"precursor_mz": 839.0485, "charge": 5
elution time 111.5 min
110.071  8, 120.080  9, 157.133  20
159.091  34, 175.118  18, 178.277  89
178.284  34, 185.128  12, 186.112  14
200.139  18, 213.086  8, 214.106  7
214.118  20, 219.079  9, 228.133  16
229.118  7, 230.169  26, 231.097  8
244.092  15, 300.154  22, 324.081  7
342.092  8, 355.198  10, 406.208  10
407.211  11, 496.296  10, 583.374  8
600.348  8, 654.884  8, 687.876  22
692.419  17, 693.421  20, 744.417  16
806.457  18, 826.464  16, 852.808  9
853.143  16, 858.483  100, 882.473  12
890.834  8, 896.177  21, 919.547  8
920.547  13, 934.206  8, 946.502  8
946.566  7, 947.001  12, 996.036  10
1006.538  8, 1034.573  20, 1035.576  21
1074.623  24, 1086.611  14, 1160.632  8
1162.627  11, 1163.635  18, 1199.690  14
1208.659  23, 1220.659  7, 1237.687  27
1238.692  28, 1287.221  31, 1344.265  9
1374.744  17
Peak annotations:
y1 175.118
y5 946.566
y6 1074.623
y7 1237.687
y8 1374.744
y8 2+ 687.876
y9 2+ 744.417
y11 2+ 882.473
y12 2+ 946.502
y13 2+ 996.036
y16 2+ 1238.692
y17 2+ 1287.221
y17 3+ 858.483
y18 3+ 896.177
b2 185.128
b3 300.154
y7-NH3 1220.659
a2 157.133
internal-NI-CO 200.139
internal-TE-H2O 213.086
internal-VN 214.118
internal-NI 228.133
internal-LD 229.118
internal-TE 231.097
internal-EN 244.092
internal-PGAK[TMT6plex] 583.374
immonium H 110.071
immonium F 120.080
immonium W 159.091
tag ion 230.169
y12 2+ M+1 947.001
First choice: ALDMENFQTEVNILPGAK[TMT6plex]VQFELHYQEVK[TMT6plex]WR (confidence 0.90)
Modifications: a TMT 6/10/11-plex tag on K18 and a TMT 6/10/11-plex tag on K29
Calculated mass: 4190.2029 Da
Intensity explained: 54%
Measured neutral mass: 4190.206 Da
Residues whose order the peaks leave open: A1-L2, M4-I13, G16-K18, F21-E22, E27-W30

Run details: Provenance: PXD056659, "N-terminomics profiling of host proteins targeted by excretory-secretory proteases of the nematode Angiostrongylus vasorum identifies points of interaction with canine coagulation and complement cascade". Species listed for the study: Canis lupus familiaris and Angiostrongylus vasorum. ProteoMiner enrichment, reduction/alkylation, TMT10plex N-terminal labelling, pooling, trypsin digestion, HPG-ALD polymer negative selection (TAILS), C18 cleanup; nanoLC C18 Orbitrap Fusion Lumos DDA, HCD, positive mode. Experimental condition: material: plasma (citrate); health: healthy; tmt channels: Angiostrongylus vasorum ESP-treated and PBS control, 5 dogs each; extract: post-polymer N-terminal peptides (TAILS). The proteins had been digested by trypsin. Run on Orbitrap Fusion Lumos, fragmented with HCD.